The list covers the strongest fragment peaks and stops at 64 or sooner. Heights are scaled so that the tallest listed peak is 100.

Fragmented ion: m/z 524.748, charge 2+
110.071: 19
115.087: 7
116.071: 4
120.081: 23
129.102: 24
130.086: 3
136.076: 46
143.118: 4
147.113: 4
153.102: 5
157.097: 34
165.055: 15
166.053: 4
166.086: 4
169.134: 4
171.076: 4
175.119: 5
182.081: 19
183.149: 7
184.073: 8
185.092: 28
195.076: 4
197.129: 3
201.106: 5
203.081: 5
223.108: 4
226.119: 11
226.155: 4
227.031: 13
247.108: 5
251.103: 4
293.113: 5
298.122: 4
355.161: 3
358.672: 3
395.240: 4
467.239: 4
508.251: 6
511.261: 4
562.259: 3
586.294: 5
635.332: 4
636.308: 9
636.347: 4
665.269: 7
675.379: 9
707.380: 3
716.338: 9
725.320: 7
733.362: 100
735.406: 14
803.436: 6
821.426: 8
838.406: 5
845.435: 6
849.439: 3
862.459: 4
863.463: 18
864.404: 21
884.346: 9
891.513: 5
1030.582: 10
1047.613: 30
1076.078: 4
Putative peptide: SPMPQERGF
Est. probability: 99%
Lower-ranked matches: none found
PTMs: none; Molecular formula: C45H69N13O14S; Calculated monoisotopic mass: 1047.4808 Da; Matched intensity: 38%; Bond coverage: 6 of 8; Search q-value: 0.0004; Protein match: AT-rich interactive domain-containing protein 1B (ARID1B, Q8NFD5); Position in protein: 854-862; Species: Homo sapiens; Residues whose order the peaks leave open: S1-P2, E6-R7
Fragment assignments: 120.081 -> imm. F, 157.097 -> a2, 166.086 -> y1, 185.092 -> b2, 223.108 -> y2, 298.122 -> b3-H2O, 355.161 -> int(PQE), 358.672 -> y6-NH3++, 508.251 -> y4, 511.261 -> int(PQER), 636.308 -> y5, 716.338 -> y6-NH3, 733.362 -> y6, 864.404 -> y7

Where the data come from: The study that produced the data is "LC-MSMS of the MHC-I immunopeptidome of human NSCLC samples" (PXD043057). Taxonomy: Homo sapiens. Sample conditions: material: lung tumor tissue; clinical group: non-small cell lung carcinoma; extract: MHC class I immunoprecipitation (W6/32), eluted peptides. Keep in mind that nobody digested this sample with a protease before measuring it. The spectra were recorded on orbitrap.